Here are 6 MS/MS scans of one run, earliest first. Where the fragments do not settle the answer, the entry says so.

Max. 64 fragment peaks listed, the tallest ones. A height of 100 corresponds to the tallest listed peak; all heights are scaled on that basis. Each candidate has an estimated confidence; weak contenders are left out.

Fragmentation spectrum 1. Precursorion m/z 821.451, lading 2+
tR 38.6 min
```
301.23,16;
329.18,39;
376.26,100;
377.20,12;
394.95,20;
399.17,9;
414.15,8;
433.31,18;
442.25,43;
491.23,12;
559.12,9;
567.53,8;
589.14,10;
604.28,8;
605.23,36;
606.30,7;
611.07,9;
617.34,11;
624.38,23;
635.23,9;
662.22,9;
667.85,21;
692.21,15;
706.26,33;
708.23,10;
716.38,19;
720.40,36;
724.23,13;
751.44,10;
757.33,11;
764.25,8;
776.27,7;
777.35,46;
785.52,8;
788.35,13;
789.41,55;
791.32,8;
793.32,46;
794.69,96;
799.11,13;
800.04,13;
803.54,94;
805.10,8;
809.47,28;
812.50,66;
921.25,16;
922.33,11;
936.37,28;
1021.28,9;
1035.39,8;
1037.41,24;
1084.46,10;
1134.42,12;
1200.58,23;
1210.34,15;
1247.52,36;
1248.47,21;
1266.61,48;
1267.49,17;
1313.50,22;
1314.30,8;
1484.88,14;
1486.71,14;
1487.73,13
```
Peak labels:
- 376.26: y1 +K[TMT6plex]
- 491.23: y2 +D
- 604.28: y3 +I
- 764.25: y4 +C[Carbamidomethyl]
- 936.37: y6 +N[Deamidated]G
- 1037.41: y7 +T
- 1200.58: y8 +Y
- 1313.50: y9 +I
- 329.18: b1 +[TMT6plex]-V
- 442.25: b2 +I
- 605.23: b3 +Y
- 706.26: b4 +T
- 1266.61: b9
- 1021.28: b7-NH3
- 1134.42: b8-NH3
- 301.23: a1
- 414.15: a2
- 812.50: precursor-H2O++
- 377.20: y1 isotope
- 606.30: b3 isotope
- 1267.49: b9 isotope
What it could be:
#1 [TMT6plex]-VIYTN[Deamidated]GC[Carbamidomethyl]IDK[TMT6plex] (90%)
Molecular formula: C67[13C]8H122N14[15N]2O22S | Matched intensity: 40% | From protein: Tetraspanin-33 (TSPAN33, Q86UF1) | Species: Homo sapiens

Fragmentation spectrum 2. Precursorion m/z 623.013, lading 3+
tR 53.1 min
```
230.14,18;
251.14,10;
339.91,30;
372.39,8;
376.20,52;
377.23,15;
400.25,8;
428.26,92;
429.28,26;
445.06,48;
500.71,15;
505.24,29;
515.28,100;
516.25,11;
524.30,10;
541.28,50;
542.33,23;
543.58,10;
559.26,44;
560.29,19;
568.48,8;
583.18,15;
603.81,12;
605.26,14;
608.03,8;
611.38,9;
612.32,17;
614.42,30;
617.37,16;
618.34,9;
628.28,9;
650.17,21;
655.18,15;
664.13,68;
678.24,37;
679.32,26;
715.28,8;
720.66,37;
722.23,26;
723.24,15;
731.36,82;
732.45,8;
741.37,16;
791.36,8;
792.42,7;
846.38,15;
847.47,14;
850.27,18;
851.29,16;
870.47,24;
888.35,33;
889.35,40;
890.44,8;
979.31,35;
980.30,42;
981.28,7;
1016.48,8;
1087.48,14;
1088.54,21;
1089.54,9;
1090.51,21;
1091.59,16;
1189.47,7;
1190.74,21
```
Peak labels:
- 428.26: y4
- 541.28: y5 +L
- 678.24: y6 +H
- 791.36: y7 +L
- 888.35: y8 +P
- 445.06: y8++
- 559.26: b3 +[TMT6plex]-LSQ[Deamidated]
- 722.23: b4 +Y
- 850.27: b5 +Q
- 979.31: b6 +E
- 1189.47: b8 +PL
- 664.13: b9++ +H
- 720.66: b10++ +L
- 339.91: y9+++ or y6++
- 429.28: y4 isotope
- 542.33: y5 isotope
- 560.29: b3 isotope
- 723.24: b4 isotope
What it could be:
#1 [TMT6plex]-LSQ[Deamidated]YQEPLHLPGVR (95%)
Molecular formula: C82[13C]4H136N21[15N]O24 | Matched intensity: 41% | From protein: Propionyl-CoA carboxylase alpha chain, mitochondrial (PCCA, P05165) | Species: Homo sapiens

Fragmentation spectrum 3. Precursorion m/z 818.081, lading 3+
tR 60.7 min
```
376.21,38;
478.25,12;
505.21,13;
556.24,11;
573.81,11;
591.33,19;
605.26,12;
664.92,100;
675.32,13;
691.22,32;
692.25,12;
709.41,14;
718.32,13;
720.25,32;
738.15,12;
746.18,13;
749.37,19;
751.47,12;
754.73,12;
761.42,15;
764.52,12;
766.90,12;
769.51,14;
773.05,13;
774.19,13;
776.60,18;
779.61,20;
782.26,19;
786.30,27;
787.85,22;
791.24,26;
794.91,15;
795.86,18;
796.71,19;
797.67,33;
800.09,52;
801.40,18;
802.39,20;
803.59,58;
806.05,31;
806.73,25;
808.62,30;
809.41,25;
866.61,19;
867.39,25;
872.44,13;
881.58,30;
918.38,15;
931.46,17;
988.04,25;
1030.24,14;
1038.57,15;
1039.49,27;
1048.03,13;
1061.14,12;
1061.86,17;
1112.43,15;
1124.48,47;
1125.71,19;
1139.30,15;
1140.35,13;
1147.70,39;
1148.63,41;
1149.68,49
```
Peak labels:
- 376.21: y1 +K[TMT6plex]
- 505.21: y2 +E
- 691.22: y3 +W
- 664.92: y9++
- 773.05: y11++ +TD
- 931.46: y14++ +ETS
- 988.04: y15++ +L
- 478.25: b2 +[TMT6plex]-TF
- 591.33: b3 +L
- 720.25: b4 +E
- 1124.48: b8
- 806.05: b13++
- 881.58: b14++ +E[Cation:Na]
- 692.25: y3 isotope
What it could be:
#1 [TMT6plex]-TFLETSTDTAVTNEWEK[TMT6plex], carrying a sodium ion in place of a proton (+21.982 Da) at an undetermined site (90%)
From protein: Band 4.1-like protein 3 (EPB41L3, Q9Y2J2) | Species: Homo sapiens

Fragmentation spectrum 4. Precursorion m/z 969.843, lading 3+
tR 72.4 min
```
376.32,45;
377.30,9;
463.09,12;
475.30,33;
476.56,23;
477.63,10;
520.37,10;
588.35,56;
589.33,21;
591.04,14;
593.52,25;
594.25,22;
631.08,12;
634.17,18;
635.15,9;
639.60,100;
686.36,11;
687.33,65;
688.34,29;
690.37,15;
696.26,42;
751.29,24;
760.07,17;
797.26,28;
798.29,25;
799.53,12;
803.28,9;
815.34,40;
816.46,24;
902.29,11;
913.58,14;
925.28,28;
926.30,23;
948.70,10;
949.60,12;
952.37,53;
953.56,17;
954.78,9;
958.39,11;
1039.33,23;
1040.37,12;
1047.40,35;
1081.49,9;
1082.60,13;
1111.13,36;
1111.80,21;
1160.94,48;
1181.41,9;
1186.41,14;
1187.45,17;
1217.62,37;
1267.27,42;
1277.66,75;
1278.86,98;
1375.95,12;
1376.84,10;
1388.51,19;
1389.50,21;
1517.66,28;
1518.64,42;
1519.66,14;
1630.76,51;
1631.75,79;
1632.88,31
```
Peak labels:
- 376.32: y1 +K[TMT6plex]
- 475.30: y2 +V
- 588.35: y3 +L
- 687.33: y4 +V
- 815.34: y5 +Q
- 952.37: y6 +H
- 1081.49: y7 +E
- 591.04: y8++ +V
- 1277.66: y9 +P
- 639.60: y9++
- 696.26: y10++ +I
- 634.17: b3 +[TMT6plex]-PC[Carbamidomethyl]F
- 797.26: b4 +Y
- 925.28: b5 +Q
- 1039.33: b6 +N
- 520.37: b6++
- 1186.41: b7 +F
- 1388.51: b9 +SD
- 1517.66: b10 +E
- 1630.76: b11 +I
- 1047.40: b15++
- 1111.13: b16++ +Q
- 1160.94: b17++ +V
- 377.30: y1 isotope
- 589.33: y3 isotope
- 635.15: b3 isotope
- 688.34: y4 isotope
- 816.46: y5 isotope
- 953.56: y6 isotope
- 1040.37: b6 isotope
What it could be:
#1 [TMT6plex]-PC[Carbamidomethyl]FYQNFSDEIPVEHQVLVK[TMT6plex] (99%)
Molecular formula: C128[13C]8H205N29[15N]2O37S | Matched intensity: 57% | From protein: Secretory carrier-associated membrane protein 4 (SCAMP4, Q969E2) | Species: Homo sapiens

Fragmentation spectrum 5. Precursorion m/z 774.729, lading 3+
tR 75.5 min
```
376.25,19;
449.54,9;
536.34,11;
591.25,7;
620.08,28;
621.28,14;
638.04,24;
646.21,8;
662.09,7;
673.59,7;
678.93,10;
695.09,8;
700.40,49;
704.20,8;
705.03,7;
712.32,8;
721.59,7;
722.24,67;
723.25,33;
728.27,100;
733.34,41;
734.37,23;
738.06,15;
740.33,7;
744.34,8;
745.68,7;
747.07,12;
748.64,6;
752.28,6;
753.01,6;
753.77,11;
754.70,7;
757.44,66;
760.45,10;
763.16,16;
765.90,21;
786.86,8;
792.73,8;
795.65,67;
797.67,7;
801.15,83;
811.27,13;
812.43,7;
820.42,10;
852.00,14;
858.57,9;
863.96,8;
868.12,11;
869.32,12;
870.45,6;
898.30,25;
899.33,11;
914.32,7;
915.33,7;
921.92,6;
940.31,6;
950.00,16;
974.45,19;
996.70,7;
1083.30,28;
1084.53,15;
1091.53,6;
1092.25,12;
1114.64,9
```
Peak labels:
- 376.25: y1 +K[TMT6plex]
- 733.34: y4 +LPF
- 678.93: y10++
- 801.15: y12++ +FP
- 858.57: y13++ +D
- 722.24: b4
- 869.32: b5 +F
- 738.06: b11++
- 795.65: b12++ +D
- 852.00: b13++ +L
- 704.20: b4-H2O
- 723.25: b4 isotope
- 734.37: y4 isotope
- 870.45: b5 isotope
What it could be:
#1 [TMT6plex]-TLYDFPGNDAEDLPFK[TMT6plex] + a sodium ion in place of a proton (+21.982 Da) (site open) (90%)
From protein: Crk-like protein (CRKL, P46109) | Species: Homo sapiens

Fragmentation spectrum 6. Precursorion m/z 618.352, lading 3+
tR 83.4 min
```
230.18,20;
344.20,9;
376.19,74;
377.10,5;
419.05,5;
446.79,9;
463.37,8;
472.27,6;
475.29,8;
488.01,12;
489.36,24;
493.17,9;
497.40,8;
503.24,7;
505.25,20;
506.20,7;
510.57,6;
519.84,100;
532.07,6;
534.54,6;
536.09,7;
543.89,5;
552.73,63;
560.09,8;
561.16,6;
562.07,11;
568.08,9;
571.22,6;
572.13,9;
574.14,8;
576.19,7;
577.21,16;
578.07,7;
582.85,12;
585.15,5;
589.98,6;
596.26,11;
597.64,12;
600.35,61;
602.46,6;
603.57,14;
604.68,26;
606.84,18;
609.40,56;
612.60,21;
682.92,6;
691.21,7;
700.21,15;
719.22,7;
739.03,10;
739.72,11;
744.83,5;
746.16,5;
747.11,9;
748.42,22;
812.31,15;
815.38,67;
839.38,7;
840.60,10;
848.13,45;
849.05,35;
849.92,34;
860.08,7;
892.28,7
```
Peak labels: no ion series assigned
What it could be: no reliable match

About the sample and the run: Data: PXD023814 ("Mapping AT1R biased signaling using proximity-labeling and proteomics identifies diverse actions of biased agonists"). Species: Homo sapiens. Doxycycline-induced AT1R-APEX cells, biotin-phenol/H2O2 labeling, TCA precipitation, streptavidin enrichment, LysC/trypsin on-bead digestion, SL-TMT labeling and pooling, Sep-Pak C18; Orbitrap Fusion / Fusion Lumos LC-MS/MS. Conditions of this sample: material: cells (streptavidin-enriched proximity-labeled proteins); genotype: doxycycline-inducible AT1R-APEX overexpression; extract: biotin-streptavidin enrichment; method: TMT multiplexed labeling, Orbitrap. Protease used: trypsin. These are CID spectra. Fragment m/z values are accurate only to about 0.5.